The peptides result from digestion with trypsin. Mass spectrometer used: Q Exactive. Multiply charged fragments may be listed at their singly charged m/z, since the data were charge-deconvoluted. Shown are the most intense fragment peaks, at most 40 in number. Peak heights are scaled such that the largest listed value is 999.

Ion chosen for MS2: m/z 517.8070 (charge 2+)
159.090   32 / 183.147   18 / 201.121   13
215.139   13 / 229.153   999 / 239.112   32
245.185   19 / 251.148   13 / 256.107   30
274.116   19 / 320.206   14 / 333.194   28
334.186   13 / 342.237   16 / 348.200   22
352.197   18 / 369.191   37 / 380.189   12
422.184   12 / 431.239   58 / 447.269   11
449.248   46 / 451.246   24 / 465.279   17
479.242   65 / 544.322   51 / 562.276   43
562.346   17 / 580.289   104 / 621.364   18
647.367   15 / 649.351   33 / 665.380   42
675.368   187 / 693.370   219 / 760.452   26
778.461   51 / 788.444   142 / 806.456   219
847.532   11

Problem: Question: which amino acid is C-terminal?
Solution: Leucine or isoleucine (L/I)

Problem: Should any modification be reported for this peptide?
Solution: No reportable modification.

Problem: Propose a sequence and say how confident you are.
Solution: MPLHTIIPL (95%)

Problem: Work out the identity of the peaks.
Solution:
ion	m/z
y2	229.153
b7	806.456
b6	693.370
b6-H2O	675.368
b7-H2O	788.444
b5	580.289
b4	479.242
a7	778.461
internal PLHT	449.248
b5-H2O	562.276
a6	665.380
internal HT	239.112
a4	451.246
internal PLH	348.200
internal LHT	352.197
internal LHTI	465.279
y3	342.237
internal LHT-H2O	334.186
internal LH	251.148
internal TI	215.139

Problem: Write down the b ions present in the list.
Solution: b4, b5, b6 and b7.